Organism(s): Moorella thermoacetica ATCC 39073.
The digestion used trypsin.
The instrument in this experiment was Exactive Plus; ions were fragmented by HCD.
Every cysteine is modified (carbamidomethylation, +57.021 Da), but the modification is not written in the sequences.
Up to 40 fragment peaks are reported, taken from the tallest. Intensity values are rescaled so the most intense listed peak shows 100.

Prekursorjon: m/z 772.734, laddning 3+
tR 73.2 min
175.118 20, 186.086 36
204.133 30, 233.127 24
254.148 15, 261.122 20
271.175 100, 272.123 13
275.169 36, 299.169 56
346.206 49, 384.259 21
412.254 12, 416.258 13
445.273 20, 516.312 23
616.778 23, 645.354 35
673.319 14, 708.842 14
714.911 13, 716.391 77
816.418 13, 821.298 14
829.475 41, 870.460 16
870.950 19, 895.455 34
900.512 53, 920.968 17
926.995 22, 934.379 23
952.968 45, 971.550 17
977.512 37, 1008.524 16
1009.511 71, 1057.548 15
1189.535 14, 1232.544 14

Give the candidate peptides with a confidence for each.
GAGIIDGSREEM[+15.9949]LAAIAEAVAAGK - 99%

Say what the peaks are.
ion	m/z
b3+	186.086
y2+	204.133
a4+	271.175
int AEA	272.123
y3+	275.169
b4+	299.169
y4+	346.206
a5+	384.259
b5+	412.254
y5+	445.273
y6+	516.312
b12++	616.778
y7+	645.354
b13++	673.319
b14++	708.842
y8+	716.391
y9+	829.475
y18++	895.455
y10+	900.512
y19-CH4SO++	920.968
y19++	952.968
y11+	971.550
y20-CH4SO++	977.512
y20++	1009.511
y21-NH3++	1057.548
b12+	1232.544

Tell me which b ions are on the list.
b3, b4, b5, b12, b13 and b14.